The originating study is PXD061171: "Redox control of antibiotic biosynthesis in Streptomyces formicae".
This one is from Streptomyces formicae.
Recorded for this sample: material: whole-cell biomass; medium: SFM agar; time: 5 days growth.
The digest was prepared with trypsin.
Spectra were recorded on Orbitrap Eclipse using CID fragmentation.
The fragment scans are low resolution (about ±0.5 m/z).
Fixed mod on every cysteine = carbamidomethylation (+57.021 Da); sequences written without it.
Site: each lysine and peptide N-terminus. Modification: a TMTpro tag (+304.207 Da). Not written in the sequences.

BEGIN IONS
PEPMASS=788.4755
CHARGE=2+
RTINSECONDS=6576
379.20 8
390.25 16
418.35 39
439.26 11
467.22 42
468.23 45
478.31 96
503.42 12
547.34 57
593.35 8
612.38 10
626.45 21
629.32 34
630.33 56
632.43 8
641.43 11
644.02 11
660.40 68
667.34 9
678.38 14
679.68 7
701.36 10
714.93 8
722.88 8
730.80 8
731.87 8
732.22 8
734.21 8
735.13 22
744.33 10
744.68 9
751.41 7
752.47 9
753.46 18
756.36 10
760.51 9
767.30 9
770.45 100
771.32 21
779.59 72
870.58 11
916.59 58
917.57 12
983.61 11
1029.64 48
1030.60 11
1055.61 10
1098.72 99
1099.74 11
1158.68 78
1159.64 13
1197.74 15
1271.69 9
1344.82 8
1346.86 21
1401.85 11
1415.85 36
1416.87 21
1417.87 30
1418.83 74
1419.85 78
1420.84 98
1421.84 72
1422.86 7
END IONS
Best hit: IELPLLDVFGR
ID confidence: 0.99
Other possibilities: none found
Modified residues: only the fixed ones
Elemental formula: C68[13C]7H123N15[15N]2O19
Error: +0.5 ppm
Explained intensity: 43%
Bond coverage: 9 of 10
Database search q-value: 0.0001
Protein match: Formaldehyde dehydrogenase MscR, NAD/mycothiol-dependent / S-nitrosomycothiol reductase MscR (KY5_7790, A0A291QMM6)
Position in protein: 287-297
Organism: Streptomyces formicae
Fragment annotation: 1098.72 b7 | 478.31 y4 | 1158.68 y10 | 779.59 prec-H2O^2 | 660.40 b3 | 916.59 y8 | 547.34 b2 | 1029.64 y9 | 418.35 b1 | 390.25 a1 | 1197.74 b8 | 1159.64 y10+i | 917.57 y8+i | 983.61 b6 | 1030.60 y9+i | 1099.74 b7+i | 870.58 b5 | 1401.85 b10 | 1344.82 b9 | 593.35 y5 | 379.20 y3 | 632.43 a3